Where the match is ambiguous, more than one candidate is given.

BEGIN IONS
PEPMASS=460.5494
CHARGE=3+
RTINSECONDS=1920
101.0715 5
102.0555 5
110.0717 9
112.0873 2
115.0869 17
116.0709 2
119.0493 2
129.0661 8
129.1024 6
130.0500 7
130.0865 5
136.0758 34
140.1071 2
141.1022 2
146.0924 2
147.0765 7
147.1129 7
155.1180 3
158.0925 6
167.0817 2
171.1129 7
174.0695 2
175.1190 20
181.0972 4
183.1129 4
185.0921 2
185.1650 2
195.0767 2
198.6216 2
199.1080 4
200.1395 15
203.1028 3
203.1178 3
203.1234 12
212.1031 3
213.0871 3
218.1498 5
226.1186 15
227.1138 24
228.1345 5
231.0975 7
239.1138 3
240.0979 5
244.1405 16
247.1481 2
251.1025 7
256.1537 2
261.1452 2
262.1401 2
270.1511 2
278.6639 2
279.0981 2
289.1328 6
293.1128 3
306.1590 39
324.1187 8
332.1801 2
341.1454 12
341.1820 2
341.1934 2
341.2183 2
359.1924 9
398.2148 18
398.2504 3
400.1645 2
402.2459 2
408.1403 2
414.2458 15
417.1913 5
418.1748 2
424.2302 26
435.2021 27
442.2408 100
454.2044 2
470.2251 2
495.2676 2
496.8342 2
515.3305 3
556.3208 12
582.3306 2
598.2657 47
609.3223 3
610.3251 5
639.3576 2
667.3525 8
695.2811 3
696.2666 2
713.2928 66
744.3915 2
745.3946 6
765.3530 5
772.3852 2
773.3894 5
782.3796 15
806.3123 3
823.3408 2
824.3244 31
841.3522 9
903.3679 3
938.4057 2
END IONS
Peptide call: SRPTPQDYEMR (prob. 99%)
Mods: none; Calculated mass: 1378.6299 Da; Share of listed intensity explained: 69%; Cleavages seen: 9 of 10; Protein match: Chromodomain-helicase-DNA-binding protein 8 (CHD8, Q9HCK8); Observed mass: 1378.626 Da; Order not shown by the fragments: S1-R2
What each peak is:
y1: 175.1190
y2: 306.1590
y3: 435.2021
y4: 598.2657
y5: 713.2928
y6: 841.3522
y7: 938.4057
b2: 244.1405
b3: 341.1934
b4: 442.2408
b5++: 270.1511
b6: 667.3525
b7: 782.3796
y1-NH3: 158.0925
y2-NH3: 289.1328
y3-H2O: 417.1913
y3-NH3: 418.1748
y5-H2O: 695.2811
y5-NH3: 696.2666
y6-H2O: 823.3408
y6-NH3: 824.3244
b2-NH3: 227.1138
b4-H2O: 424.2302
b5-H2O++: 261.1452
b7-NH3: 765.3530
a4: 414.2458
a6: 639.3576
PT-CO internal: 171.1129
PT-H2O internal: 181.0972
PT internal: 199.1080
PQ internal: 226.1186
DY-CO internal: 251.1025
DY internal: 279.0981
YE internal: 293.1128
PQD internal: 341.1454
DYE internal: 408.1403
immonium Q: 101.0715
immonium E: 102.0555
immonium R-NH3: 112.0873
immonium Y: 136.0758

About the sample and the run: The sample material stems from Homo sapiens. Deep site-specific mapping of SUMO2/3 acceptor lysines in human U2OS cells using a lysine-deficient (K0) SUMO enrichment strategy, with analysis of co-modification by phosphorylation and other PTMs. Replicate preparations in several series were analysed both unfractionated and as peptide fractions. Sample details: strain: U2OS; material: cells; method: Q Exactive HF; fraction: F1. Digestion was done with trypsin. Spectra were acquired by HCD fragmentation.